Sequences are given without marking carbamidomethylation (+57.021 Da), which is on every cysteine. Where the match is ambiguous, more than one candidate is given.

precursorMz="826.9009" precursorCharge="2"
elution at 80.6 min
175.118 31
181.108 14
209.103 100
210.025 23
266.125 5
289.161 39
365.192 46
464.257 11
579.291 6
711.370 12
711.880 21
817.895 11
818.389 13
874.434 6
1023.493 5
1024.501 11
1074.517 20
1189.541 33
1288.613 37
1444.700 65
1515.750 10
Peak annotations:
m/z 175.118: y1+
m/z 181.108: a2+
m/z 209.103: b2+
m/z 266.125: b3+
m/z 289.161: y2+
m/z 365.192: b4+
m/z 464.257: b5+
m/z 579.291: b6+
m/z 817.895: precursor-H2O++
m/z 818.389: precursor-NH3++
m/z 874.434: y8+
m/z 1074.517: y10+
m/z 1189.541: y11+
m/z 1288.613: y12+
m/z 1444.700: y14+
m/z 1515.750: y15+
Rank 1: HAGVVDAEATIANDNR 0.99
Molecular formula: C67H109N23O26 | Calculated mass: 1651.7914 Da | Precursor mass error: -2.5 ppm | Bond coverage: 9 of 15 | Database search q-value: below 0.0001 | Protein match: Glyceraldehyde-3-phosphate dehydrogenase (gapB, Q88KZ0) | Position in protein: 438-453 | Taxon: Pseudomonas putida | Order taken from the database: A7-E8, A9-D14

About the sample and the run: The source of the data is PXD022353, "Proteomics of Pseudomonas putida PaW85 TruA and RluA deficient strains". The analysed material came from Pseudomonas putida KT2440. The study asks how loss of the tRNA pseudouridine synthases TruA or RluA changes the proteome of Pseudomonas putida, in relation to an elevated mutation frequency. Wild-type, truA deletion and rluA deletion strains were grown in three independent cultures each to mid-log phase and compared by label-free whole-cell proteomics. Proteins were digested with trypsin. The measurements were made on LTQ Orbitrap XL.